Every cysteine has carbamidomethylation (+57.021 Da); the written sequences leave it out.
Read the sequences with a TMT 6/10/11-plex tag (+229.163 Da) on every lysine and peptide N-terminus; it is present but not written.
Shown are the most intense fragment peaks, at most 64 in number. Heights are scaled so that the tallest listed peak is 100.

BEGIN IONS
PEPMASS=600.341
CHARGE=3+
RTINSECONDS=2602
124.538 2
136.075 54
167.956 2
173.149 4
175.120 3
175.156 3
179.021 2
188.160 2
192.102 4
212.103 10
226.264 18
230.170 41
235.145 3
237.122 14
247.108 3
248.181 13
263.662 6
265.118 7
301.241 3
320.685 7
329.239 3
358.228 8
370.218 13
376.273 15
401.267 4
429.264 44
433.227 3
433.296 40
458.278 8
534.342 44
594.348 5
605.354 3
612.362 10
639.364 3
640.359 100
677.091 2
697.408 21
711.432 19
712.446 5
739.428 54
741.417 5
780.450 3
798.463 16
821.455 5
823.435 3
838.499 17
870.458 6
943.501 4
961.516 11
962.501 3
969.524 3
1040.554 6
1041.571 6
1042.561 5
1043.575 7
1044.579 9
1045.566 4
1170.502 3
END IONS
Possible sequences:
1. GAAPNVVYTYTGK	99%
Molecular formula: C77[13C]8H133N17[15N]2O23 | Calculated mass: 1798.0031 Da | Share of listed intensity explained: 75% | Bonds covered: 10 of 12 | From protein: Cleavage and polyadenylation specificity factor subunit 6 (CPSF6, Q16630) | Position in protein: 67-79 | Protein's organism: Homo sapiens | Neutral mass: 1798.001 Da | Order not fixed by the main ion series: G1-A2, P4-N5
Assigned peaks: imm. Y (136.075); int PN (212.103); cleaved tag (230.170); int YT-CO (237.122); int YT-H2O (247.108); int YT (265.118); b2 (358.228); y1 (376.273); a3 (401.267); b3 (429.264); y2 (433.296); y3 (534.342); a5 (612.362); b5 (640.359); y4 (697.408); a6 (711.432); b6 (739.428); y5-H2O (780.450); y5 (798.463); b7 (838.499); y6-H2O (943.501); y6 (961.516); y7-H2O (1042.561)

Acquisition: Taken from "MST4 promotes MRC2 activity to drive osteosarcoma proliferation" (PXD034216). The sample material stems from Homo sapiens. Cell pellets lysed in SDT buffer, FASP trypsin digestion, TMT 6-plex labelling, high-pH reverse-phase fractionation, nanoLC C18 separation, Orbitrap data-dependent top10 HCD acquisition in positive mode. Sample conditions: strain: SaOS-2; material: osteosarcoma cells; tmt mix: MST4 overexpression and empty vector control, three replicates each. Protein cleavage by trypsin. Mass spectrometer Orbitrap Fusion, fragmentation HCD.